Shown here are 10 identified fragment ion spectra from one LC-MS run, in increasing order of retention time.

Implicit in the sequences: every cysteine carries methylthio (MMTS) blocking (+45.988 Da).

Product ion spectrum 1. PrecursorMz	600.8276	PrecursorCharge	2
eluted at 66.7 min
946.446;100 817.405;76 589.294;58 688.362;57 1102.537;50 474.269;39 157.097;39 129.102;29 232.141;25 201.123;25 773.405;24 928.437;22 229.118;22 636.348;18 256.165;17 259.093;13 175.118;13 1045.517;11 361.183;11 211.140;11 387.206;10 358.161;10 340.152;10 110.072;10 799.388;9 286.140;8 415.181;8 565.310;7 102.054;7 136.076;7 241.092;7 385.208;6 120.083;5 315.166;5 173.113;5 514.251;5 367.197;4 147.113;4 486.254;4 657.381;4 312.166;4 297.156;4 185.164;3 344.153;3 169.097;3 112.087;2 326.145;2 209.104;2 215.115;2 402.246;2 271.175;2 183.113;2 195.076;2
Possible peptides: {"LSNLHAYNLR": "99%"}
Peaks accounted for: [(110.072, "imm. H"), (112.087, "imm. R-NH3"), (136.076, "imm. Y"), (175.118, "y1"), (183.113, "b2-H2O"), (201.123, "b2"), (271.175, "y2-NH3"), (297.156, "b3-H2O"), (315.166, "b3"), (387.206, "y6++"), (402.246, "y3"), (565.310, "b5"), (636.348, "b6"), (773.405, "y6")]

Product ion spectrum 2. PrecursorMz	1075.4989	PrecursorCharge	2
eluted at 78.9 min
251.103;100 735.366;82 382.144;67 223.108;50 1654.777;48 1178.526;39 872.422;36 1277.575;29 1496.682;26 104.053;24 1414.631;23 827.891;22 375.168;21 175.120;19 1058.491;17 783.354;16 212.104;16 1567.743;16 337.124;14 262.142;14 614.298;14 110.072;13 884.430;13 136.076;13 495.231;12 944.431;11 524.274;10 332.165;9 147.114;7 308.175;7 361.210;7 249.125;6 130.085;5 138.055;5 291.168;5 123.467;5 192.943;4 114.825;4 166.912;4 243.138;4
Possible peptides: {"SYMISADMAHAVHPNYVDK picked at isotope +1": "99%"}
Peaks accounted for: [(104.053, "imm. M"), (110.072, "imm. H"), (130.085, "y1-NH3"), (136.076, "imm. Y"), (147.114, "y1"), (212.104, "int PN"), (223.108, "a2"), (251.103, "b2"), (262.142, "y2"), (308.175, "int HAV"), (332.165, "int MIS"), (361.210, "y3"), (375.168, "int PNY"), (382.144, "b3"), (495.231, "b4"), (524.274, "y4"), (735.366, "y6"), (827.891, "y15++"), (872.422, "y7"), (884.430, "y16++"), (944.431, "b17++"), (1277.575, "b12"), (1414.631, "b13"), (1496.682, "y13"), (1567.743, "y14"), (1654.777, "y15")]

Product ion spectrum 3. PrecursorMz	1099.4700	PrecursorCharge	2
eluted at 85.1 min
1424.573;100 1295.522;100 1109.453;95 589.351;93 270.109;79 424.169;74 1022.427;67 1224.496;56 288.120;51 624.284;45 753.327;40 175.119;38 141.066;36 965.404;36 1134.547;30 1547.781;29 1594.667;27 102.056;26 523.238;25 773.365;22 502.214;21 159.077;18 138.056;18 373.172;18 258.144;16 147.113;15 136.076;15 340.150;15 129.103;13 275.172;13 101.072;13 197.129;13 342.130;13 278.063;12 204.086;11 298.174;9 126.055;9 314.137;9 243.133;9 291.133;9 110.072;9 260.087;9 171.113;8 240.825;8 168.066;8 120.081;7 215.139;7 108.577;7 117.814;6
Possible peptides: {"GTELDSGIEADSGPDETVCQK picked at isotope +1": "99%"}
Peaks accounted for: [(101.072, "imm. Q"), (102.056, "imm. E"), (129.103, "y1-H2O"), (141.066, "b2-H2O"), (147.113, "y1"), (159.077, "b2"), (171.113, "int GI"), (215.139, "int EL-CO"), (243.133, "int EL"), (258.144, "y2-NH3"), (260.087, "int DSG"), (270.109, "b3-H2O"), (275.172, "y2"), (278.063, "int CQ"), (288.120, "b3"), (342.130, "int PDE"), (373.172, "int LDSG"), (424.169, "y3"), (523.238, "y4"), (624.284, "y5"), (753.327, "y6"), (773.365, "b8"), (965.404, "y8"), (1022.427, "y9"), (1109.453, "y10"), (1224.496, "y11"), (1295.522, "y12"), (1424.573, "y13"), (1594.667, "y15")]

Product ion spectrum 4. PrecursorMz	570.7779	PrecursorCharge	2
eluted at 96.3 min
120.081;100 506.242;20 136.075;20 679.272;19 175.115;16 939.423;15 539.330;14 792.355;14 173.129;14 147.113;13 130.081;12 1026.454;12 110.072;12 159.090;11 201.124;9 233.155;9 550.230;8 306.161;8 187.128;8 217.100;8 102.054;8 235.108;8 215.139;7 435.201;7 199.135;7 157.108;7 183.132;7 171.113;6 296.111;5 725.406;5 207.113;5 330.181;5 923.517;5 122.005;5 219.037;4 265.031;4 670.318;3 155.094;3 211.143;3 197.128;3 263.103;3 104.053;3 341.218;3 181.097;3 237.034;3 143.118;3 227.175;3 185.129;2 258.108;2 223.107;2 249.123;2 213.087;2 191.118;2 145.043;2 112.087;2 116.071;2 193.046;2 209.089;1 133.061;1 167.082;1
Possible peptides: {"LSFLEDEMR picked at isotope +1": "99%"}
Peaks accounted for: [(102.054, "imm. E"), (104.053, "imm. M"), (112.087, "imm. R-NH3"), (120.081, "imm. F"), (157.108, "y1-H2O"), (173.129, "a2"), (175.115, "y1"), (201.124, "b2"), (207.113, "int SF-CO"), (235.108, "int SF"), (306.161, "y2"), (330.181, "b3-H2O"), (435.201, "y3"), (550.230, "y4"), (679.272, "y5"), (792.355, "y6"), (939.423, "y7"), (1026.454, "y8")]

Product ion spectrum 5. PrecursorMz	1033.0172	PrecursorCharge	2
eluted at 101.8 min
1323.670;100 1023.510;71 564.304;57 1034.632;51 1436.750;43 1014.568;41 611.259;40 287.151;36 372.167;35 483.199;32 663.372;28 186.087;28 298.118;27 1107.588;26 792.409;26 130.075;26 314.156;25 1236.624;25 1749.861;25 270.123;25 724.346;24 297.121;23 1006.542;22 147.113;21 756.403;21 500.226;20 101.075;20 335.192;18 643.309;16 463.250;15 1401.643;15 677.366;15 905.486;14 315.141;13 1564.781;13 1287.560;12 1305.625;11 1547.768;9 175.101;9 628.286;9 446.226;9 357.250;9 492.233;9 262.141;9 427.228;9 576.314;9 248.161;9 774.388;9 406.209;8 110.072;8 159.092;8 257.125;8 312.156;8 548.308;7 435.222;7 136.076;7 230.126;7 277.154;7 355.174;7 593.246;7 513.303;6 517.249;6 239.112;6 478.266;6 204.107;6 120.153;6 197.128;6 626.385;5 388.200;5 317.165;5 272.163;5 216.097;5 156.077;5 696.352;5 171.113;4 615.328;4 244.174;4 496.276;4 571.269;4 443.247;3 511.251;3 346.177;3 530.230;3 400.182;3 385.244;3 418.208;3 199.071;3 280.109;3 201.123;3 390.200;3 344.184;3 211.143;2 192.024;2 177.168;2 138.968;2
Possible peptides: {"QWGQQISETTLEVTQSTK picked at isotope +1": "99%"}
Peaks accounted for: [(147.113, "y1"), (159.092, "imm. W"), (186.087, "int GQ"), (201.123, "int IS"), (216.097, "int QS"), (248.161, "y2"), (257.125, "int QQ"), (287.151, "a2"), (298.118, "b2-NH3"), (315.141, "b2"), (335.192, "y3"), (344.184, "int TLE"), (372.167, "b3"), (427.228, "int GQQI"), (443.247, "int TLEV"), (446.226, "y4-NH3"), (463.250, "y4"), (483.199, "b4-NH3"), (500.226, "b4"), (564.304, "y5"), (611.259, "b5-NH3"), (628.286, "b5"), (663.372, "y6"), (724.346, "b6-NH3"), (774.388, "y7-H2O"), (792.409, "y7"), (905.486, "y8"), (1006.542, "y9"), (1023.510, "p-H2O++"), (1107.588, "y10"), (1236.624, "y11"), (1323.670, "y12"), (1401.643, "b12"), (1436.750, "y13"), (1547.768, "y14-NH3"), (1564.781, "y14"), (1749.861, "y16")]

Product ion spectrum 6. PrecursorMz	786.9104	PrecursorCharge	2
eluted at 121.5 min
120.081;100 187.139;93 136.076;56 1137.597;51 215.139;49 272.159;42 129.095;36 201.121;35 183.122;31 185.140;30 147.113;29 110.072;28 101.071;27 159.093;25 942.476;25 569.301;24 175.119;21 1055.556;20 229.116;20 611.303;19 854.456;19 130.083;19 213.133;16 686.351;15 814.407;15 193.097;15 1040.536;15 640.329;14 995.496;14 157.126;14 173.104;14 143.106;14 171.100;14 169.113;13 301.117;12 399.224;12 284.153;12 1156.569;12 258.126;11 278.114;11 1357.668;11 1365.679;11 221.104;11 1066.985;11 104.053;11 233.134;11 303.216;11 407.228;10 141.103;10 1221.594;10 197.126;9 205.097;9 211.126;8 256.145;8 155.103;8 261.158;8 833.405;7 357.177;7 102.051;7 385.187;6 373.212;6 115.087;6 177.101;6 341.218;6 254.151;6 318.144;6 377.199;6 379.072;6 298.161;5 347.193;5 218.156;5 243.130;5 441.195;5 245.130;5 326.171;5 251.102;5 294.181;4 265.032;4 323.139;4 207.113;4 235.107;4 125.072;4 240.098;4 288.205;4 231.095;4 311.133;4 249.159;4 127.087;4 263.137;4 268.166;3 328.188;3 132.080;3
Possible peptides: {"TIGYPWTLAYSTAK picked at isotope +1": "99%"}
Peaks accounted for: [(136.076, "imm. Y"), (147.113, "y1"), (159.093, "imm. W"), (197.126, "b2-H2O"), (201.121, "y2-NH3"), (215.139, "b2"), (254.151, "b3-H2O"), (272.159, "b3"), (318.144, "int GYP"), (385.187, "int PWT"), (569.301, "y5"), (640.329, "y6"), (854.456, "y8"), (1040.536, "y9"), (1137.597, "y10"), (1357.668, "y12")]

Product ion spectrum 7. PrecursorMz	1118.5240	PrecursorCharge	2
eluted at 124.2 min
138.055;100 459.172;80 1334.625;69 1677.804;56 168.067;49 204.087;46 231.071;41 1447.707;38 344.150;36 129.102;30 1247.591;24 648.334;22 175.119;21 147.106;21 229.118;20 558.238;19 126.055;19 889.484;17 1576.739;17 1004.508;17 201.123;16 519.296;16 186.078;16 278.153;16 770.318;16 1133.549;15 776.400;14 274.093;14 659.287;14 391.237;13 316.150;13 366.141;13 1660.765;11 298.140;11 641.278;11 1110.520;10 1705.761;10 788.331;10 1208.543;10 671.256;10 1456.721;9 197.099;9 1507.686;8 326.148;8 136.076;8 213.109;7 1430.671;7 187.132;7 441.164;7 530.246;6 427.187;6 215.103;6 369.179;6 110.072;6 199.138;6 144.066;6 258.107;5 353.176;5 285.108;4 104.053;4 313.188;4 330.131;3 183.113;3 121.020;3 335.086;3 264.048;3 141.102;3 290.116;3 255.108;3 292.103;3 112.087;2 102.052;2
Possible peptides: {"DDLDVTELSNEDLQEQLMK picked at isotope +1": "98%"}
Peaks accounted for: [(104.053, "imm. M"), (129.102, "y1-H2O"), (183.113, "int VT-H2O"), (201.123, "int VT"), (215.103, "int DV"), (229.118, "int DL"), (258.107, "int QE"), (278.153, "y2"), (316.150, "a3"), (391.237, "y3"), (441.164, "b4-H2O"), (459.172, "b4"), (519.296, "y4"), (530.246, "a5"), (558.238, "b5"), (641.278, "b6-H2O"), (648.334, "y5"), (659.287, "b6"), (770.318, "b7-H2O"), (776.400, "y6"), (788.331, "b7"), (889.484, "y7"), (1004.508, "y8"), (1133.549, "y9"), (1247.591, "y10"), (1334.625, "y11"), (1430.671, "y12-NH3"), (1447.707, "y12"), (1576.739, "y13"), (1660.765, "y14-NH3"), (1677.804, "y14")]

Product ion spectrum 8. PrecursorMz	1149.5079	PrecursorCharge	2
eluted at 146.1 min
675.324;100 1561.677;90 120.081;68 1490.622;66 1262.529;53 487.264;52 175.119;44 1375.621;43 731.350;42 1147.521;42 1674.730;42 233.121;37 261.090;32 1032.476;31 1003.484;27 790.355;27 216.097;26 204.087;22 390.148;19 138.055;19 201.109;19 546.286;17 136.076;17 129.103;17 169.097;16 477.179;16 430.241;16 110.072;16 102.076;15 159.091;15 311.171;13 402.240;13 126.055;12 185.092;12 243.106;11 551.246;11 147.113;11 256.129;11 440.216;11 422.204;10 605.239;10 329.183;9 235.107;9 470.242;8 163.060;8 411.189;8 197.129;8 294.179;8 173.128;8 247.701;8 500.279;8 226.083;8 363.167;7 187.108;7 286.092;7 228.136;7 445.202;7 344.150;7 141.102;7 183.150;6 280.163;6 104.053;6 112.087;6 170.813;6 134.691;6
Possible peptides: {"EMFSQLADLDDELDGMGPTGR picked at isotope +1": "99%"}
Peaks accounted for: [(104.053, "imm. M"), (112.087, "imm. R-NH3"), (120.081, "imm. F"), (175.119, "y1"), (216.097, "int SQ"), (235.107, "int FS"), (256.129, "int GPT"), (261.090, "b2"), (311.171, "int SQL-H2O"), (329.183, "int SQL"), (363.167, "int FSQ"), (390.148, "b3-H2O"), (430.241, "y4"), (470.242, "y5-NH3"), (477.179, "b4-H2O"), (487.264, "y5"), (605.239, "b5-H2O"), (675.324, "y7"), (790.355, "y8"), (1032.476, "y10"), (1147.521, "y11"), (1262.529, "y12"), (1375.621, "y13"), (1490.622, "y14"), (1561.677, "y15")]

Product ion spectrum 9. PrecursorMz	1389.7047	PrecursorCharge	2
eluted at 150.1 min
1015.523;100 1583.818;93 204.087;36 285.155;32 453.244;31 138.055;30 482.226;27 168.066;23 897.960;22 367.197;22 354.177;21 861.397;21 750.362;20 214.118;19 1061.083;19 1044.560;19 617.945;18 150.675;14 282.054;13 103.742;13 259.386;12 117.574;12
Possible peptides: {"NVASVCLQIGYPTIASVPHSIVN(deam)GYK picked at isotope +1": "85%"}
Peaks accounted for: [(214.118, "b2"), (285.155, "b3"), (354.177, "b4-H2O"), (367.197, "y3"), (453.244, "b5-H2O"), (482.226, "y4"), (861.397, "b8"), (1015.523, "y9")]

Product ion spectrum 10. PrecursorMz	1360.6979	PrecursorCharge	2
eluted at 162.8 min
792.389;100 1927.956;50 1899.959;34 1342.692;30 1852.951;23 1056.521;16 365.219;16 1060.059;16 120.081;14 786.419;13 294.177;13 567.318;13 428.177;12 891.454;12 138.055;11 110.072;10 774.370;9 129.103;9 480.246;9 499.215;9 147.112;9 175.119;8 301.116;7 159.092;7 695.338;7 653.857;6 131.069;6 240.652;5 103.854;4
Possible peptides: {"AADLDDVLSRPGAWTLFVPTNDAFK picked at isotope +1": "90%"}
Peaks accounted for: [(120.081, "imm. F"), (129.103, "y1-H2O"), (147.112, "y1"), (159.092, "imm. W"), (294.177, "y2"), (365.219, "y3"), (428.177, "int PTND"), (480.246, "y4"), (499.215, "int PTNDA"), (695.338, "y6"), (774.370, "y7-H2O"), (792.389, "y7"), (891.454, "y8"), (1056.521, "b10"), (1060.059, "y19++"), (1927.956, "b18")]

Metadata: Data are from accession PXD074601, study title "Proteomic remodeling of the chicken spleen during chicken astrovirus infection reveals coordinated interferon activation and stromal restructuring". Sample organism: Gallus gallus. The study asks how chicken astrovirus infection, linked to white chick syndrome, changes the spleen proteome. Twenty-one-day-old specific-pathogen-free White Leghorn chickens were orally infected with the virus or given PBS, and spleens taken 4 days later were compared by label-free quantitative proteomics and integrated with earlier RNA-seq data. Experimental condition: strain: specific-pathogen-free White Leghorn; material: spleen; time: 4 days post-infection. Enzymatic digestion was performed using trypsin. Spectrometer: Q Exactive.